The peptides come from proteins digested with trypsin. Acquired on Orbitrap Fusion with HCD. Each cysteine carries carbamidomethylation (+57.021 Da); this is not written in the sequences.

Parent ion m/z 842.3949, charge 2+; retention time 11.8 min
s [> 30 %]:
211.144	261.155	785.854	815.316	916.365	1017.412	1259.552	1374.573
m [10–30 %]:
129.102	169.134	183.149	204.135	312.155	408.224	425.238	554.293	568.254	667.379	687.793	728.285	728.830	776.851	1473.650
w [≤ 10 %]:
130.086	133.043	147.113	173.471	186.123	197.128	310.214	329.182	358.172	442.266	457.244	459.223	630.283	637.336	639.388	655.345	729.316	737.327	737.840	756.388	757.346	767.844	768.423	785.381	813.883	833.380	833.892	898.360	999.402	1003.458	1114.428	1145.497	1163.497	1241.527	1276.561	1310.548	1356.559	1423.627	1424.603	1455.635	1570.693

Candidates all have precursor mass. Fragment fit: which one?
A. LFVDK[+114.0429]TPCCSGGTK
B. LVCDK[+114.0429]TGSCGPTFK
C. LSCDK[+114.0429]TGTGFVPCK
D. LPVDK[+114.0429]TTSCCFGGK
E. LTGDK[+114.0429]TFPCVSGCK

(D)
b and y ions matched in the spectrum: 5 for A, 4 for B, 3 for C, 24 for D and 3 for E.

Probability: 99%
Ions assigned: y1 +K = 147.11 | y2 +G = 204.14 | y3 +G = 261.16 | y4 +F = 408.22 | y5 +C = 568.25 | y6 +C = 728.29 | y7 +S = 815.32 | y8 +T = 916.37 | y9 +T = 1017.41 | y10 +K[+114.0429] = 1259.55 | y10(2+) = 630.28 | y11 +D = 1374.57 | y11(2+) = 687.79 | y12 +V = 1473.65 | y12(2+) = 737.33 | y13 +P = 1570.69 | y13(2+) = 785.85 | b2 +LP = 211.14 | b3 +V = 310.21 | b4 +D = 425.24 | b5 +K[+114.0429] = 667.38 | b6 +T = 768.42 | b10 = 1276.56 | b11 +F = 1423.63 | y1-H2O = 129.10 | y1-NH3 = 130.09 | y2-H2O = 186.12 | y8-H2O = 898.36 | y9-H2O = 999.40 | y10-H2O = 1241.53 | y11-H2O = 1356.56 | y12-H2O = 1455.64 | y13-H2O(2+) = 776.85 | a2 = 183.15 | int(PV-CO) = 169.13 | int(PV) = 197.13 | int(PVD) = 312.16 | int(DK[+114.0429]) = 358.17 | int(VDK[+114.0429]) = 457.24 | int(DK[+114.0429]T) = 459.22 | int(PVDK[+114.0429]) = 554.29 | int(PVDK[+114.0429]T) = 655.35 | int(PVDK[+114.0429]TT) = 756.39 | Imm-C(cam) = 133.04